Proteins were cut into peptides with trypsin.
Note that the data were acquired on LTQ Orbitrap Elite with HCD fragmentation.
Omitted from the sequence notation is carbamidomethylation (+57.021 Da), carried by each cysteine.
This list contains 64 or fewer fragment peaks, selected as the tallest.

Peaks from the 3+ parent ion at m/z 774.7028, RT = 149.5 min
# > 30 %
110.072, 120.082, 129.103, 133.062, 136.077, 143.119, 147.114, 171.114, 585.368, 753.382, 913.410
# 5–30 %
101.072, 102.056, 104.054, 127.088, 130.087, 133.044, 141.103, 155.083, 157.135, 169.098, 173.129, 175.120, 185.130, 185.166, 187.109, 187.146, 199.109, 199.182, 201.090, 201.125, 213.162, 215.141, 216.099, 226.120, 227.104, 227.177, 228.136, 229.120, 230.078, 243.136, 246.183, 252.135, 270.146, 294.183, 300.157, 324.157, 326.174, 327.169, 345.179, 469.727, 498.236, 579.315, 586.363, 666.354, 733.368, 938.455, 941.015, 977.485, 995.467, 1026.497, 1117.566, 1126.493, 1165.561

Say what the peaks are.
147.11: y1+ | 246.18: y2+ | 579.32: y5+ | 666.35: y6+ | 753.38: y7+ | 913.41: y8+ | 1026.50: y9+ | 171.11: b2+ | 228.14: b3+ | 1165.56: b11+ | 129.10: y1-H2O+ | 130.09: y1-NH3+ | 143.12: a2+ | 226.12: internal GPA | 101.07: immonium Q | 102.06: immonium E | 104.05: immonium M | 110.07: immonium H | 120.08: immonium F | 133.04: immonium C(cam)

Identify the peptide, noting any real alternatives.
GLGPAEQHLFDMLCSSGFEVK
Assignment confidence: 99%

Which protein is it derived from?
Growth regulation protein (CAALFM_C700810WA, A0A1D8PQP1), residues 240 to 260.